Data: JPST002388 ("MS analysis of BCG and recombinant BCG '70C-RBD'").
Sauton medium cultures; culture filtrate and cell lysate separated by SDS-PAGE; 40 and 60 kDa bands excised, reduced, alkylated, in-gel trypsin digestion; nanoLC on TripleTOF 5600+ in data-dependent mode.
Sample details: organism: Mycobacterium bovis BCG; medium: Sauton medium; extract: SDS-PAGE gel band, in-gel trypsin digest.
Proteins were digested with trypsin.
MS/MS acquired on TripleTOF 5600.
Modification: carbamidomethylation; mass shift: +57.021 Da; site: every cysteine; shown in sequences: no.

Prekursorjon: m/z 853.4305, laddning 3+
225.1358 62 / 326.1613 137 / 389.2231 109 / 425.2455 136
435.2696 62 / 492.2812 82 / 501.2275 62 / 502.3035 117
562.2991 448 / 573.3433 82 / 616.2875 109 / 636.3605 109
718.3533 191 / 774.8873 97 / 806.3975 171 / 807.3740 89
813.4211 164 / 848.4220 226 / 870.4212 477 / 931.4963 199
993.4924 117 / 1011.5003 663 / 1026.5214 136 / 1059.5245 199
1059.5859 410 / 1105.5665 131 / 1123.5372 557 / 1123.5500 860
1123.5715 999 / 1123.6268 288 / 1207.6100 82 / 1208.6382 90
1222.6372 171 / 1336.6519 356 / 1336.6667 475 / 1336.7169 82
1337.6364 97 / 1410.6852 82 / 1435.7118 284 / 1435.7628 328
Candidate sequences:
1) AGLFLAM[Oxidation]QYPVEVPGVSM[Oxidation]SNFLR (high)
Elemental formula: C116H180N28O33S2 | Matched intensity: 42% | Bond coverage: 11 of 22 | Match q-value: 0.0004
Ion assignments:
225.1358 62 [n/a] / 326.1613 137 [n/a] / 389.2231 109 [b4] / 425.2455 136 [n/a]
435.2696 62 [y3] / 492.2812 82 [n/a] / 501.2275 62 [n/a] / 502.3035 117 [b5]
562.2991 448 [n/a] / 573.3433 82 [b6] / 616.2875 109 [n/a] / 636.3605 109 [n/a]
718.3533 191 [n/a] / 774.8873 97 [n/a] / 806.3975 171 [n/a] / 807.3740 89 [n/a]
813.4211 164 [n/a] / 848.4220 226 [b8] / 870.4212 477 [y7] / 931.4963 199 [n/a]
993.4924 117 [y17^2] / 1011.5003 663 [b9] / 1026.5214 136 [y9] / 1059.5245 199 [n/a]
1059.5859 410 [n/a] / 1105.5665 131 [y10-H2O] / 1123.5372 557 [n/a] / 1123.5500 860 [y10]
1123.5715 999 [n/a] / 1123.6268 288 [n/a] / 1207.6100 82 [b11] / 1208.6382 90 [n/a]
1222.6372 171 [y11] / 1336.6519 356 [n/a] / 1336.6667 475 [b12] / 1336.7169 82 [n/a]
1337.6364 97 [n/a] / 1410.6852 82 [n/a] / 1435.7118 284 [b13] / 1435.7628 328 [n/a]